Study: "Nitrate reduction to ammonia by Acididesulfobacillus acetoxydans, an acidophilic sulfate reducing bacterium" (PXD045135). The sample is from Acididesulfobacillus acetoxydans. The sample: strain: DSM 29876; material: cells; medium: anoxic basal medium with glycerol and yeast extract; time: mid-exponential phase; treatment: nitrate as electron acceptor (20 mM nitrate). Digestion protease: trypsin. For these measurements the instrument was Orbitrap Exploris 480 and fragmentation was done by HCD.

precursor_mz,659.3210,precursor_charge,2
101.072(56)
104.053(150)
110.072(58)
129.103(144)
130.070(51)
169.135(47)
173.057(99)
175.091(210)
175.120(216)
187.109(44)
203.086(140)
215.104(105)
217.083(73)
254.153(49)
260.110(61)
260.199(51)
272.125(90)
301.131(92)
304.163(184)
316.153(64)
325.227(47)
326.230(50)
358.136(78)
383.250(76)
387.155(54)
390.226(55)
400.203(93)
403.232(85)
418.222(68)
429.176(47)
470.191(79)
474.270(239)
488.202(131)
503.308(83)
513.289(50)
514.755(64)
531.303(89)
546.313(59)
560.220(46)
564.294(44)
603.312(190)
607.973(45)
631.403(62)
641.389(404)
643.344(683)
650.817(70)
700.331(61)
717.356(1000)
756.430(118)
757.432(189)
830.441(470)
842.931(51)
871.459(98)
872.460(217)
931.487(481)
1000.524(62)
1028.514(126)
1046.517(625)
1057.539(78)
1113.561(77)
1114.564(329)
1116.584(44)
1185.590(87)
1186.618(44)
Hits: {"GDVDTINEAVER": "99%"}
Mods: none
Elemental formula: C53H88N16O23
Mass error: +5.0 ppm
Share of listed intensity explained: 50%
Protein's organism: Acididesulfobacillus acetoxydans
Precursor neutral mass: 1316.627 Da
Order not shown by the fragments: G1-D2
Explained peaks:
  173.057 b2
  175.120 y1
  187.109 internal DV-CO
  215.104 internal DV
  217.083 internal DT
  272.125 b3
  304.163 y2
  316.153 internal VDT
  387.155 b4
  403.232 y3
  470.191 b5-H2O
  474.270 y4
  488.202 b5
  514.755 y9-H2O²⁺
  564.294 y10-H2O²⁺
  603.312 y5
  700.331 y6-NH3
  717.356 y6
  830.441 y7
  931.487 y8
  1028.514 y9-H2O
  1046.517 y9
Another precursor seems to contribute: MAGGQDIPIEER (2+), giving b2 203.086, b3 260.110, b6 560.220, y5 643.344, y6 756.430, y7 871.459, y10 1113.561